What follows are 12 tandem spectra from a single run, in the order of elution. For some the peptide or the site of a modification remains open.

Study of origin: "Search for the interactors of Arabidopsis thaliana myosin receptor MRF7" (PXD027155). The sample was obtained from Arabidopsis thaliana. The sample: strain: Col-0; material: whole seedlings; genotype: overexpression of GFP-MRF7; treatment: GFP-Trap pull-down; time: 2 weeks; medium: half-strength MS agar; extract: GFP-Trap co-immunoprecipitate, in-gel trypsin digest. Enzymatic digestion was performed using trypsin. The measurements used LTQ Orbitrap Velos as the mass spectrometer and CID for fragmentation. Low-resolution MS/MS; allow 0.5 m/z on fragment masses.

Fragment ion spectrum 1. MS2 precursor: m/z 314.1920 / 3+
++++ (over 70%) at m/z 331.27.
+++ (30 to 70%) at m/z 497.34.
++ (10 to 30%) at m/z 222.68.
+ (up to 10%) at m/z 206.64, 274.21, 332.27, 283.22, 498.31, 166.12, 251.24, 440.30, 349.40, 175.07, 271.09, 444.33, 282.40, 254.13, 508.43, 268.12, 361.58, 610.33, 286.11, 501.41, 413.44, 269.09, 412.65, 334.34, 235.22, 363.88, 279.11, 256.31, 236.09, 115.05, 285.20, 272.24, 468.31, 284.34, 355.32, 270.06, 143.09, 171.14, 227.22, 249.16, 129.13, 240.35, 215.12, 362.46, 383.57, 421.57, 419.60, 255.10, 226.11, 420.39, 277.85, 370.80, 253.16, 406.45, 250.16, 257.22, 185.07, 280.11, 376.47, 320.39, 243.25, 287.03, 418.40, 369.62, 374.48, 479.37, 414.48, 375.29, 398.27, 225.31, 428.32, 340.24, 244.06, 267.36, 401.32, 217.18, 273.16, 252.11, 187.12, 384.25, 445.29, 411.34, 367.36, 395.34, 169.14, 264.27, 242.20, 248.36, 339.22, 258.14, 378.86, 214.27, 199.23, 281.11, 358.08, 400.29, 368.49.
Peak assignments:
- y1, 175.07
- y4++, 222.68
- b2-H2O, 226.11
- y5++, 251.24
- y2, 274.21
- y3, 331.27
- b4, 440.30
- y4, 444.33
- y4 isotope, 445.29
- b5, 497.34
- b5 isotope, 498.31
- y5, 501.41
- b6, 610.33
Putative IDs:
1. DKPVGLGVR | very strong, 99%
Modifications: none; Molecular formula: C41H73N13O12; Intensity explained: 51%; Source protein: Peroxiredoxin-2E, chloroplastic (PRXIIE, Q949U7); Residues: 190-198; Order taken from the database: D1-V4

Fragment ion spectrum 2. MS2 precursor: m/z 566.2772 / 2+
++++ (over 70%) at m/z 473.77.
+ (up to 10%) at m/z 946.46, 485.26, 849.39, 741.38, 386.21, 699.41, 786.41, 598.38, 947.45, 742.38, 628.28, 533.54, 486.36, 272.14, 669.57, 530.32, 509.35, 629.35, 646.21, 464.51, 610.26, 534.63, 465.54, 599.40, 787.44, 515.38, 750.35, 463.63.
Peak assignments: none
Putative IDs: no confident match

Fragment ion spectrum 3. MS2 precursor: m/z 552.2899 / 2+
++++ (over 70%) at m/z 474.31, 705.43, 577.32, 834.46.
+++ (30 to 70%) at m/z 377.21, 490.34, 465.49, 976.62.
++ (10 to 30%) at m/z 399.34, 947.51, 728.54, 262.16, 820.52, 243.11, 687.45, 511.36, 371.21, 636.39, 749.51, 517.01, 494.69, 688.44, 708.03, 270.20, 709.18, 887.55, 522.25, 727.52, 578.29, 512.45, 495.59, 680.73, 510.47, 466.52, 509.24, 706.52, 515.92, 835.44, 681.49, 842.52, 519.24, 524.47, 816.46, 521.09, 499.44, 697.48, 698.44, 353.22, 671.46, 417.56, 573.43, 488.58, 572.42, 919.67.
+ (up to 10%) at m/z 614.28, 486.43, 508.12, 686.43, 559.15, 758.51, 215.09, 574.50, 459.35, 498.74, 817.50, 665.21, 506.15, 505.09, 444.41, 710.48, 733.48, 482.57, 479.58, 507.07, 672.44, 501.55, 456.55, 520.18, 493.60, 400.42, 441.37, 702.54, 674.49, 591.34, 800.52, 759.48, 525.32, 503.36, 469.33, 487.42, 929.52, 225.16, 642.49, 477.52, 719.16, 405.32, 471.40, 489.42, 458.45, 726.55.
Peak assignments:
- y2, 262.16
- b3, 270.20
- y6++, 353.22
- a4, 371.21
- y3, 377.21
- b4, 399.34
- b4 isotope, 400.42
- y8++, 474.31
- y4, 490.34
- y5, 577.32
- y5 isotope, 578.29
- b6, 614.28
- y6, 705.43
- y6 isotope, 706.52
- b7, 727.52
- y7-H2O, 816.46
- y7, 834.46
- y7 isotope, 835.44
- b8, 842.52
- y8, 947.51
Putative IDs:
1. GVIEQSLDSR | very strong, 99%
Modifications: none; Molecular formula: C45H78N14O18; Intensity explained: 42%; Order taken from the database: G1-V2, S9-R10

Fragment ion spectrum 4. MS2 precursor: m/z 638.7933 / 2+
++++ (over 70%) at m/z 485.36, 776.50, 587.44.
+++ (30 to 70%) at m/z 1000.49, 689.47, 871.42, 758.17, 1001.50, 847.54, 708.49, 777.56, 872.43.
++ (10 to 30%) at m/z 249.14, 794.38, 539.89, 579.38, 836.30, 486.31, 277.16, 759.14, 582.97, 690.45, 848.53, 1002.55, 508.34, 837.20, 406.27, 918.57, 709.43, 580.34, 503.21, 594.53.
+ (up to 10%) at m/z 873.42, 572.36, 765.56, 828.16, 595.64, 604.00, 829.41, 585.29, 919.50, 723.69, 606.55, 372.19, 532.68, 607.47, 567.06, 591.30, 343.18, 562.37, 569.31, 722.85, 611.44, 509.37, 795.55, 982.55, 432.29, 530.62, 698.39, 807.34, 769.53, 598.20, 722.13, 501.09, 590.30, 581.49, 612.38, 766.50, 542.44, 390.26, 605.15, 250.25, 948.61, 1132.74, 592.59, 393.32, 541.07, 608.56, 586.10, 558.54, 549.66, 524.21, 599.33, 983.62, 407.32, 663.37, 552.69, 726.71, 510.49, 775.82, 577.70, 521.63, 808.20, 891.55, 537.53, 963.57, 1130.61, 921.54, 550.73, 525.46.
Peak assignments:
- a2, 249.14
- b2 or y2-NH3, 277.16
- y3, 393.32
- b3, 406.27
- y4, 508.34
- y4 isotope, 509.37
- y5-NH3, 562.37
- b4, 569.31
- y5, 579.38
- y5 isotope, 580.34
- b5, 698.39
- y6, 708.49
- y6 isotope, 709.43
- b6, 769.53
- y7, 871.42
- y7 isotope, 872.43
- y8-H2O, 982.55
- y8, 1000.49
- y8 isotope, 1001.50
- b9, 1130.61
Putative IDs:
1. YLEYEADVM(ox)K | very strong, 99%
Modifications: oxidation on M9; Molecular formula: C57H85N11O20S; Intensity explained: 27%; Order taken from the database: Y1-L2, V8-M9

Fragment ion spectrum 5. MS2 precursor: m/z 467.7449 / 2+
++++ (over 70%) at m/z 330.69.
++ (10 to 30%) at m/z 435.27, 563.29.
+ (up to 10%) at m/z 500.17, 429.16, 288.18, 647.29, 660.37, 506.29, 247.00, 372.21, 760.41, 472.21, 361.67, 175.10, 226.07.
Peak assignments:
- y1, 175.10
- y2, 288.18
- b4, 429.16
- y3, 435.27
- b5, 500.17
- y4, 506.29
- b6, 647.29
- b7, 760.41
Putative IDs:
1. QVNSAM(ox)LR | strong, 95%
Modifications: oxidation on M6; Molecular formula: C37H67N13O13S; Intensity explained: 29%; Order taken from the database: Q1-S4

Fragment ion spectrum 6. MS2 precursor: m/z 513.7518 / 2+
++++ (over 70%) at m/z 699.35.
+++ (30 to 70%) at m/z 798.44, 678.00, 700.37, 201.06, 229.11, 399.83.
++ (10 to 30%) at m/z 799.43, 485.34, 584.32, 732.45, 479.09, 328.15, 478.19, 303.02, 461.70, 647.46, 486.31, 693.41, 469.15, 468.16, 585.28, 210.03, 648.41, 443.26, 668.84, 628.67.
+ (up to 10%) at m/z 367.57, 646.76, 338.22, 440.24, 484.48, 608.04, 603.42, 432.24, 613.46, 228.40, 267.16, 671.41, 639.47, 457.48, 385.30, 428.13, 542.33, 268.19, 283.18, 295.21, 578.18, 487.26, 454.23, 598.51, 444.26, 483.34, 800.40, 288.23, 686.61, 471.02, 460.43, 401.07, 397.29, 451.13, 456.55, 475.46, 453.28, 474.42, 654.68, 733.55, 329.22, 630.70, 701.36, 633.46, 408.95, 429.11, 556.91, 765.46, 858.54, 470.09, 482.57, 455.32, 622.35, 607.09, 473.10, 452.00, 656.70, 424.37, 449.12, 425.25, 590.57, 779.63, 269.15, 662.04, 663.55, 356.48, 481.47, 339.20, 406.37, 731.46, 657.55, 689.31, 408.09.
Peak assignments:
- a2, 201.06
- b2, 229.11
- b3, 328.15
- y2, 338.22
- y6++, 399.83
- b4, 443.26
- y3, 485.34
- b5, 542.33
- y4, 584.32
- b6-H2O, 671.41
- b6, 689.31
- y5, 699.35
- y5 isotope, 700.37
- y6, 798.44
- y6 isotope, 799.43
Putative IDs:
1. DLVDVM(ox)YR | very strong, 99%
Modifications: oxidation on M6; Molecular formula: C44H71N11O15S; Intensity explained: 40%; Order taken from the database: D1-L2, Y7-R8

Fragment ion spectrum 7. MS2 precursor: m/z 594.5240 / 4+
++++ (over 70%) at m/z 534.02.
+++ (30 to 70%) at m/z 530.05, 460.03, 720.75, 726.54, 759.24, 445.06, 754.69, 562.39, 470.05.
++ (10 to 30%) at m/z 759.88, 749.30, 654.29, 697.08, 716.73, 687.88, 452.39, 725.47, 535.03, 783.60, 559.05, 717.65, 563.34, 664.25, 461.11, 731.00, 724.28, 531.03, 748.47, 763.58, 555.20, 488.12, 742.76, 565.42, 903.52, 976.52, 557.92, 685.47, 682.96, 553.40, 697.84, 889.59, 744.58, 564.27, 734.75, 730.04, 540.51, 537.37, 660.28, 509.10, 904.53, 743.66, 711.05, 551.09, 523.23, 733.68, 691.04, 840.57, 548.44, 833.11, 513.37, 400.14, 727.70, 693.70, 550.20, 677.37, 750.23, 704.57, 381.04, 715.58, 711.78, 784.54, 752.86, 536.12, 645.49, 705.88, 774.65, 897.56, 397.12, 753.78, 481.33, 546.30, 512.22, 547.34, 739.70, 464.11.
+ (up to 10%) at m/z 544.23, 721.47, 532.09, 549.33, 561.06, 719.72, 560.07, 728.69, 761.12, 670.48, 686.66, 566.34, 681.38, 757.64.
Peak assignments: none
Putative IDs: no reliable match

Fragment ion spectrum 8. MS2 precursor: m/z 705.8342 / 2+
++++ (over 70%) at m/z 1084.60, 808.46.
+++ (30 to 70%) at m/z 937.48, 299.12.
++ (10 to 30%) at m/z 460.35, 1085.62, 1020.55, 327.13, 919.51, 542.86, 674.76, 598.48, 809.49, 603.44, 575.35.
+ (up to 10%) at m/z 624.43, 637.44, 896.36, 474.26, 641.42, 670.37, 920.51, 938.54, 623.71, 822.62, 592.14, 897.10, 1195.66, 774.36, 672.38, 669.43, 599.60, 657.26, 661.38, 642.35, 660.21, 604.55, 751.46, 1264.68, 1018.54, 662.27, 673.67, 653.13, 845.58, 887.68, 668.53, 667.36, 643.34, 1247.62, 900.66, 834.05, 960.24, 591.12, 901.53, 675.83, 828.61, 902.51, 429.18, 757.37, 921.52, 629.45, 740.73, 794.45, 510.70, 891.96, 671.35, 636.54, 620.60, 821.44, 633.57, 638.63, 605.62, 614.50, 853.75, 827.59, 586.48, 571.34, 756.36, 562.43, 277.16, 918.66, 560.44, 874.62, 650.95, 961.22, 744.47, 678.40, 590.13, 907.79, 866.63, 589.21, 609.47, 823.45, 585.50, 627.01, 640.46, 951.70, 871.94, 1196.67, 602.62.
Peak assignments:
- a2, 299.12
- b2, 327.13
- y8-H2O++, 460.35
- b3 or y4, 474.26
- y9++, 542.86
- a4, 575.35
- b4, 603.44
- y10++, 624.43
- y5, 637.44
- y5 isotope, 638.63
- y6, 751.46
- b6-H2O, 756.36
- b6-NH3, 757.37
- b6, 774.36
- y7, 808.46
- y7 isotope, 809.49
- y8-H2O, 919.51
- y8, 937.48
- y8 isotope, 938.54
- y9, 1084.60
- y9 isotope, 1085.62
- b10, 1264.68
Putative IDs:
1. YYFEGNYDLVK | very strong, 99%
Modifications: none; Molecular formula: C68H91N13O20; Intensity explained: 51%; Order taken from the database: Y7-V10

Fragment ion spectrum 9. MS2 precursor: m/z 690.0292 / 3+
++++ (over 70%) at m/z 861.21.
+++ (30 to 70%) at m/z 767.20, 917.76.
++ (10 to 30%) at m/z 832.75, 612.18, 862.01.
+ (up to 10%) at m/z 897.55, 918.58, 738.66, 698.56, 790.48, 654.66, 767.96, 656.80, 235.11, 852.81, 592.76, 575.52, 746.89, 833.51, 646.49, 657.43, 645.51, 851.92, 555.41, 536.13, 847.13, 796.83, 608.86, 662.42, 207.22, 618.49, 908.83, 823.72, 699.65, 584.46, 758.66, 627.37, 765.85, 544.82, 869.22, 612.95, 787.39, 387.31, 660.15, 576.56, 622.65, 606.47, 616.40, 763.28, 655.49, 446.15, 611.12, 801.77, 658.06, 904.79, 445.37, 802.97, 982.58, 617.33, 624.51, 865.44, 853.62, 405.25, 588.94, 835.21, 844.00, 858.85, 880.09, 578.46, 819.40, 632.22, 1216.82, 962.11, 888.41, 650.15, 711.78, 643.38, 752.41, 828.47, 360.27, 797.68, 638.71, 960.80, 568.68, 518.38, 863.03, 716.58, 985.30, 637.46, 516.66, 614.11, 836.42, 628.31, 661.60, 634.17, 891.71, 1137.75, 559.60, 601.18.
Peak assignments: none
Putative IDs: no peptide assigned

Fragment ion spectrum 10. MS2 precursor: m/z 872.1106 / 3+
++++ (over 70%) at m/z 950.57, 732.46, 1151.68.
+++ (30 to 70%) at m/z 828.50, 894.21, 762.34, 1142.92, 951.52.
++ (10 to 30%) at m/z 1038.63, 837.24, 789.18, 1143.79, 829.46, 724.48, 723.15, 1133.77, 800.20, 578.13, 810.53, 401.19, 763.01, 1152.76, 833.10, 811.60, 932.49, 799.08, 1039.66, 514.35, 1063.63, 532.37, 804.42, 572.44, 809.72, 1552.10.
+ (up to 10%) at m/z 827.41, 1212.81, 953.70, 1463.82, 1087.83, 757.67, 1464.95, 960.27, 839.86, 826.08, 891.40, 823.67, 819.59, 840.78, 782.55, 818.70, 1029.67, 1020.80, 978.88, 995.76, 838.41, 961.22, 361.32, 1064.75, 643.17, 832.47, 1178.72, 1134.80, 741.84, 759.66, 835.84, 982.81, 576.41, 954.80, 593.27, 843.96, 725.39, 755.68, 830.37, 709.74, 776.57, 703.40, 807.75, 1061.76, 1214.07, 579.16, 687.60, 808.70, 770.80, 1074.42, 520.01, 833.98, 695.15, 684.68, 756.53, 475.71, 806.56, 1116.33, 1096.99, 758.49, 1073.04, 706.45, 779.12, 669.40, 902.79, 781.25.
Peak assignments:
- y2, 361.32
- y8++, 532.37
- b11++, 576.41
- y12++, 732.46
- b15++, 776.57
- y13++, 789.18
- b8-H2O, 810.53
- b8, 828.50
- b8 isotope, 829.46
- b16++, 833.10
- y15++, 894.21
- y7-H2O or b18++, 932.49
- y7, 950.57
- y7 isotope, 951.52
- b10, 1038.63
- b10 isotope, 1039.66
- y8, 1063.63
- y8 isotope, 1064.75
- b11-H2O, 1133.77
- b11-H2O isotope, 1134.80
- b11, 1151.68
- b11 isotope, 1152.76
- y9, 1178.72
- y12, 1463.82
- y12 isotope, 1464.95
Putative IDs:
1. LPTDTQTAPILPTSDLPTEFDWR | strong, 90%
Modifications: none; Molecular formula: C118H180N28O39; Intensity explained: 47%; Order taken from the database: L1-A8, P9-I10, P12-S14, P17-D21, W22-R23

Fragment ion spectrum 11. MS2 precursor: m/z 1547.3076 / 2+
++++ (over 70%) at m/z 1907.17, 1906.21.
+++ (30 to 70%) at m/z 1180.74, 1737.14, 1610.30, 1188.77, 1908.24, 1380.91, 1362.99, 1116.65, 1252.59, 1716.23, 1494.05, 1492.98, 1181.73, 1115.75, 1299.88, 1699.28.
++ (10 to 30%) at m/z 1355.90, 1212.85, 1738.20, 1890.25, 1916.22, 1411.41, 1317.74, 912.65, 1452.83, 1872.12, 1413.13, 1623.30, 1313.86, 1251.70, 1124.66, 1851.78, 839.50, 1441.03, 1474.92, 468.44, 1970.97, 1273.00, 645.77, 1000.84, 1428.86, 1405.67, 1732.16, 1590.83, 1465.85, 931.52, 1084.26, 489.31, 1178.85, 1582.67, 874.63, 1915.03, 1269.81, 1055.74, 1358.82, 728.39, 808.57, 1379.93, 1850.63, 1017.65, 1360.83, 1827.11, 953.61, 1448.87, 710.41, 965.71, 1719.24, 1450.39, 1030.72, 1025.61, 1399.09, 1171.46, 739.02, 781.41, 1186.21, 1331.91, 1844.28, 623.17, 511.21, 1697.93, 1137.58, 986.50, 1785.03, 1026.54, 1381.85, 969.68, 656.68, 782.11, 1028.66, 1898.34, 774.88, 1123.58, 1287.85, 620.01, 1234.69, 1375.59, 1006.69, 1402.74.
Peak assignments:
- y18++, 953.61
- b11, 1025.61
- y10, 1123.58
- y11, 1180.74
- y11 isotope, 1181.73
- b12, 1188.77
- y12-NH3, 1234.69
- y12, 1251.70
- b14, 1358.82
- y13, 1379.93
- y14-H2O, 1474.92
- y14, 1492.98
- y14 isotope, 1494.05
- b17-NH3, 1697.93
- y18, 1906.21
- y18 isotope, 1907.17
- b20, 1970.97
Putative IDs:
1. VVSVGDGIAQVYGLNEIQAGEM(ox)VLFANGVK | strong, 90%
Modifications: oxidation on M22; Molecular formula: C137H221N35O44S; Intensity explained: 25%; Order taken from the database: V1-V11, G13-L14, N15-E16, E21-K30

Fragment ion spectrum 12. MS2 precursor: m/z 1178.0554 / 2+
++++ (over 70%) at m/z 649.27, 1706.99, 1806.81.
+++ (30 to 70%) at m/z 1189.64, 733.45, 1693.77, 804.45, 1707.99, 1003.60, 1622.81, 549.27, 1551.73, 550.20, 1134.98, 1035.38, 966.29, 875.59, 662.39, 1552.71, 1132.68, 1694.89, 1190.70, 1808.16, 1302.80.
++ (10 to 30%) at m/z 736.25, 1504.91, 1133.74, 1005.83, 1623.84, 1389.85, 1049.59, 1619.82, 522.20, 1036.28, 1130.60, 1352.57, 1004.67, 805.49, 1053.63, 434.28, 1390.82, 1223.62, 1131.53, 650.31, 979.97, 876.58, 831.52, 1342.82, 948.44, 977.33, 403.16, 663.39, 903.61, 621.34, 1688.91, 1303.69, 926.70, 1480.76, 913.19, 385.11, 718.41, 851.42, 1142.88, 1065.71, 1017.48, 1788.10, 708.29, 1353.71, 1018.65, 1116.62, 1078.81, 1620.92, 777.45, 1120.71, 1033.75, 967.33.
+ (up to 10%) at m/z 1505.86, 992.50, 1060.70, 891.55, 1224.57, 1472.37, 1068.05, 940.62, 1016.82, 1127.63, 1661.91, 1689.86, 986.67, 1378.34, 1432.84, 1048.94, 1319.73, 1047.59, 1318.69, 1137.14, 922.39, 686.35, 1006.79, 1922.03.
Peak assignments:
- b4-H2O, 385.11
- b4, 403.16
- y4, 434.28
- a5, 522.20
- y5, 549.27
- a6, 621.34
- b6, 649.27
- b6 isotope, 650.31
- y6, 662.39
- y6 isotope, 663.39
- y14-H2O++, 686.35
- a7, 708.29
- b7-H2O, 718.41
- y7, 733.45
- b7, 736.25
- y8, 804.45
- y8 isotope, 805.49
- b8, 851.42
- y9, 875.59
- y9 isotope, 876.58
- y18++, 903.61
- b9-H2O, 948.44
- b9, 966.29
- b9 isotope, 967.33
- y19++, 977.33
- y10, 1003.60
- y10 isotope, 1004.67
- y20++, 1005.83
- b10-H2O, 1035.38
- b10, 1053.63
- y11, 1132.68
- y11 isotope, 1133.74
- y12, 1189.64
- y12 isotope, 1190.70
- b12, 1223.62
- b12 isotope, 1224.57
- y13, 1302.80
- y13 isotope, 1303.69
- b13, 1352.57
- b13 isotope, 1353.71
- y14, 1389.85
- y14 isotope, 1390.82
- b14, 1480.76
- y15, 1504.91
- y15 isotope, 1505.86
- b15, 1551.73
- b15 isotope, 1552.71
- y16, 1619.82
- y16 isotope, 1620.92
- b16, 1622.81
- b16 isotope, 1623.84
- y17-H2O, 1688.91
- y17-H2O isotope, 1689.86
- b17, 1693.77
- b17 isotope, 1694.89
- y17, 1706.99
- y17 isotope, 1707.99
- b18, 1806.81
- b19, 1922.03
Putative IDs:
1. (pyro)-QFSGFVSDDSIGEQAAALDSSLK | very strong, 99%
Modifications: cyclisation to pyroglutamate on the N-terminus; Molecular formula: C102H155N25O39; Intensity explained: 76%; Source protein: (thale cress) hypothetical protein (AXX17_At1g17890, A0A178W6J0); Residues: 161-183; Order taken from the database: Q1-S3, S20-K23